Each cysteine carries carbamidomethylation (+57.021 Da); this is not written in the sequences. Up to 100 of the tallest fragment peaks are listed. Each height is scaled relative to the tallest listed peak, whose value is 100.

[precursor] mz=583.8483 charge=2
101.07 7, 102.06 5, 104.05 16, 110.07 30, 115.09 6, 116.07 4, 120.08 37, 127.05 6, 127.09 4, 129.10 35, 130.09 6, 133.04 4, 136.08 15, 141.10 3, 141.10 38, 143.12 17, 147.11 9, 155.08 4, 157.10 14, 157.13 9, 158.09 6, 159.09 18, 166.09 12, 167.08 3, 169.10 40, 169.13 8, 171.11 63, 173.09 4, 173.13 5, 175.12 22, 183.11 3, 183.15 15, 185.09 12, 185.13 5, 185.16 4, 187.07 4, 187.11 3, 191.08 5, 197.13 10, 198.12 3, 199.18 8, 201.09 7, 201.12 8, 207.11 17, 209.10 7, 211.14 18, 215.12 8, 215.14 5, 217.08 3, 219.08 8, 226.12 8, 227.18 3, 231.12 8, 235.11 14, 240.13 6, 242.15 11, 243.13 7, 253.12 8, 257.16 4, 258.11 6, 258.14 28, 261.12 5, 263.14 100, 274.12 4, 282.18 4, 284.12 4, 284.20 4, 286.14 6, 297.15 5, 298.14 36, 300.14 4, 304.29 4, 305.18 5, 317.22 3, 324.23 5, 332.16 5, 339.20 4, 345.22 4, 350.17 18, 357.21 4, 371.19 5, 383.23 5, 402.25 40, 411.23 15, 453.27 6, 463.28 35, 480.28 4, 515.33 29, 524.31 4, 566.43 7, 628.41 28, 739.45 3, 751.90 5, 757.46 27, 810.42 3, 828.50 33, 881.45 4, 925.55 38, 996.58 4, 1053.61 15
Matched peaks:
175.12	y(1)
345.22	y(3)
402.25	y(4)
515.33	y(5)
628.41	y(6)
757.46	y(7)
828.50	y(8)
925.55	y(9)
463.28	y(9)++
996.58	y(10)
1053.61	y(11)
171.11	b(2)
242.15	b(3)
339.20	b(4)
158.09	y(1)-NH3
257.16	y(2)-NH3
739.45	y(7)-H2O
143.12	a(2)
226.12	int(GAP)
240.13	int(APA)
284.20	int(LLG)
297.15	int(GAPA)
298.14	int(PAE)
411.23	int(PAEL)
524.31	int(PAELL)
102.06	immonium E
Proposed sequence: IGAPAELLGAVR (prob. 99%)
Molecular formula: C52H91N15O15; Calculated monoisotopic mass: 1165.6819 Da; Mass error: +0.1 ppm; Bonds covered: 10 of 11; Observed mass: 1165.682 Da; Termini: one end was not made by the enzyme; Stretches of unproven order: A10-V11

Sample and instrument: The sample is from Macrostomum lignano. Protease for the digest: trypsin. Which instrument and fragmentation? Q Exactive and HCD.